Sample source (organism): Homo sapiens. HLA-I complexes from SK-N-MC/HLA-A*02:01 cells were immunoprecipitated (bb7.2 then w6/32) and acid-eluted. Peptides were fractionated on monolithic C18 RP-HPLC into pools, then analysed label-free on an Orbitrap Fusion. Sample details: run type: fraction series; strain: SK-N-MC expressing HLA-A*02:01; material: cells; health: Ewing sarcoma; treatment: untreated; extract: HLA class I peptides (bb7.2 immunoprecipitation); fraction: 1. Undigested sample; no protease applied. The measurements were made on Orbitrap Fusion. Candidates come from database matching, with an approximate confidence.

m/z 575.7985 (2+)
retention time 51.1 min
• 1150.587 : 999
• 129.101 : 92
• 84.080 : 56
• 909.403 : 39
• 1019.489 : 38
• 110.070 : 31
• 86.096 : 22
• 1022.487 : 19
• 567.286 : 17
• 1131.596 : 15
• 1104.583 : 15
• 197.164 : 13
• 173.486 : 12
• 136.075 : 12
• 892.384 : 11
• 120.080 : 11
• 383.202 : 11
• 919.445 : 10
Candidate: KLSYFEHNL (confidence 0.90)
Modified residues: none
Chemical formula: C54H79N13O15
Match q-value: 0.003
Protein's organism: Homo sapiens
Ions assigned: immonium K-NH3 (84.080) | immonium L/I (86.096) | immonium H (110.070) | immonium F (120.080) | immonium Y (136.075) | y3 (383.202) | p-NH3++ (567.286) | y7-NH3 (892.384) | y7 (909.403) | b8 (1019.489) | y8 (1022.487) | p (1150.587)